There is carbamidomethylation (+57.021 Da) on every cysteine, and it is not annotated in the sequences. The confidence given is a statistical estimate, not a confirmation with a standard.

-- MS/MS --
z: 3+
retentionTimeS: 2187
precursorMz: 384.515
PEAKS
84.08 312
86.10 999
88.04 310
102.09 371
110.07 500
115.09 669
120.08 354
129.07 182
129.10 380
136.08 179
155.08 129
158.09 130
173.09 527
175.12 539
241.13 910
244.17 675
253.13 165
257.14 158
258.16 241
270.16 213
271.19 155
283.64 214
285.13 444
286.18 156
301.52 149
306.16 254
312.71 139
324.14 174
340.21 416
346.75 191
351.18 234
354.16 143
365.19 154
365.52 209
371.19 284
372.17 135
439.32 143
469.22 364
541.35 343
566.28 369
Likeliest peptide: HFSVDPYMR
P(correct): 99%
Modifications: none
Chemical formula: C52H74N14O14S
Theoretical neutral mass: 1150.5230 Da
Stretches of unproven order: H1-F2, V4-D5
Peak assignments: imm D (88.04); imm H (110.07); imm F (120.08); imm Y (136.08); y1-NH3+ (158.09); y1+ (175.12); a2+ (257.14); y4++ (283.64); b2+ (285.13); y2+ (306.16); b3-H2O+ (354.16); b3+ (372.17); y3+ (469.22); y4+ (566.28)

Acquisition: The analysed material came from Streptomyces peucetius subsp. caesius. The sample was digested using trypsin. Acquisition: HCD on Q Exactive HF.